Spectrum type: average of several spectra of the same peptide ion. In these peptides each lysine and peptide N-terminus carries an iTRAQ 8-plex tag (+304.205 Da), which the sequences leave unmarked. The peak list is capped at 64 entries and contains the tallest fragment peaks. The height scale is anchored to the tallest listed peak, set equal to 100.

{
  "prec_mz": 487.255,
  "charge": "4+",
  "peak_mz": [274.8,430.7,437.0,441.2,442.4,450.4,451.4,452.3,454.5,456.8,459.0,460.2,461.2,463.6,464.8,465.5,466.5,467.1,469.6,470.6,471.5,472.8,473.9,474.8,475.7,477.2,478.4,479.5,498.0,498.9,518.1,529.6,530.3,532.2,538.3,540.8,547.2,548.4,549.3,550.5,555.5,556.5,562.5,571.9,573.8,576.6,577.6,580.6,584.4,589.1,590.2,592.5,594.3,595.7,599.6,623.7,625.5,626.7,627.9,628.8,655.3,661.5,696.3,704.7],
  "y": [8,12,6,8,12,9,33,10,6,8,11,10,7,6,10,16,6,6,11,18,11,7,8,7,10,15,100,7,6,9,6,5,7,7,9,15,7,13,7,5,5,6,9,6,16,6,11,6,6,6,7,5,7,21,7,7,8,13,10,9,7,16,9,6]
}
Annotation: [(451.4, "y1"), (538.3, "y2"), (625.5, "y3"), (442.4, "b1"), (555.5, "b2"), (473.9, "b5²⁺"), (595.7, "b7²⁺"), (661.5, "b8²⁺"), (452.3, "y1 isotope")]
Best candidate: HLPMYDEMSSK (prob. 99%)
Calculated mass: 1944.9899 Da | Cleavages seen: 7 of 10 | Source protein: Adenosine kinase 2 (ADK2, Q9LZG0) | Residues whose order the peaks leave open: P3-Y5, D6-E7

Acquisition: This one is from Arabidopsis thaliana. Fragmentation was done with CID. Low-resolution MS/MS; allow 0.5 m/z on fragment masses.